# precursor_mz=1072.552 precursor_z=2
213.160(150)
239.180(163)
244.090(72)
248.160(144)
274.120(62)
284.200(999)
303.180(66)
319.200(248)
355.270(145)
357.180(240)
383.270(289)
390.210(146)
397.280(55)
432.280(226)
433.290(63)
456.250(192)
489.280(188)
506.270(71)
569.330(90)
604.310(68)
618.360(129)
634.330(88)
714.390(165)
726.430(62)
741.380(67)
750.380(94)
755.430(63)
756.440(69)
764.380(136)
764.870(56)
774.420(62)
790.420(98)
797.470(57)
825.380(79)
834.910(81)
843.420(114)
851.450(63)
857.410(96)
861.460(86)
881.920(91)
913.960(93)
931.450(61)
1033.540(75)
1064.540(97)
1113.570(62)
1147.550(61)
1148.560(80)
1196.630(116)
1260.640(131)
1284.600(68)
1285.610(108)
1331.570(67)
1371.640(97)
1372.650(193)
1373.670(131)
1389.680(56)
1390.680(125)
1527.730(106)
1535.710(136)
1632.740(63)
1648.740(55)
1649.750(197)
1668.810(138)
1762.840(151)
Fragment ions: 248.160 = y2 +TK, 319.200 = y3 +A, 432.280 = y4 +L, 618.360 = y5 +W, 755.430 = y6 +H, 1147.550 = y9 +DYN, 1284.600 = y10 +H, 1371.640 = y11 +S, 1648.740 = y13 +NY, 284.200 = b3 +GLL, 383.270 = b4 +V, 1389.680 = b12, 851.450 = y7-H2O, 756.440 = b7-NH3, 1372.650 = b12-NH3, 355.270 = a4, 1148.560 = y9+i
Candidate: GLLVLNYSHDYNHWLATK [almost certain, 99%]
Modified residues: none
Molecular formula: C100H146N26O27
Calculated mass: 2143.0851 Da
Matched intensity: 38%
Cleavage: one end was not made by the enzyme
Order not shown by the fragments: G1-L3, N6-Y7, D10-N12, T17-K18

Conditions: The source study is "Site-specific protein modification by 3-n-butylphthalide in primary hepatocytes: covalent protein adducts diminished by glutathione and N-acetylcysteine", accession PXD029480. Organism(s): Rattus norvegicus. Digested with trypsin. MS used: Q Exactive HF-X.